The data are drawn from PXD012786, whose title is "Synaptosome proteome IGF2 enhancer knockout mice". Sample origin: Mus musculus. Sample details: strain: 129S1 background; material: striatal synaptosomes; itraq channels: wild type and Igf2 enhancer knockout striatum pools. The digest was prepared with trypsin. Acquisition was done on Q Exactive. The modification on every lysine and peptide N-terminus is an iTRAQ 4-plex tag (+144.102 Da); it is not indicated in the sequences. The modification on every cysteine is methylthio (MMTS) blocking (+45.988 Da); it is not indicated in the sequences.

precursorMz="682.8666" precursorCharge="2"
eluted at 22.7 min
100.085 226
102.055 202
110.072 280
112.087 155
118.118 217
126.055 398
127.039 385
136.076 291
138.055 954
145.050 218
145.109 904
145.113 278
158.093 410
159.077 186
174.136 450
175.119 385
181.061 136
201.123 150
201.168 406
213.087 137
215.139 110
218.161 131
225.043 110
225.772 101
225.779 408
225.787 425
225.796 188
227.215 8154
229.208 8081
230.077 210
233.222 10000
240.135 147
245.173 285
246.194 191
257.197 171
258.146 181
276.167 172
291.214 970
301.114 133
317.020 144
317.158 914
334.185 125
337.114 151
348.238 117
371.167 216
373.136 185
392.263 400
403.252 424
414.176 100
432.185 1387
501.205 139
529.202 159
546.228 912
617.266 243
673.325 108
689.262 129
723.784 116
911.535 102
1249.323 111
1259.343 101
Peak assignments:
- y1, 291.21
- y2, 392.26
- b2, 317.16
- b3, 432.19
- b4, 546.23
- b5, 617.27
- b3-18, 414.18
- b4-17, 529.20
- a1, 174.14
- cleaved tag, 145.11
Candidate peptides:
- GDDNAVTGVTK [90%]
Calculated monoisotopic mass: 1363.7187 Da
Mass error: -0.0 ppm
Cleavages seen: 6 of 10
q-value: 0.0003
Neutral mass: 1363.719 Da
Order not fixed by the main ion series: G1-D2, V6-V9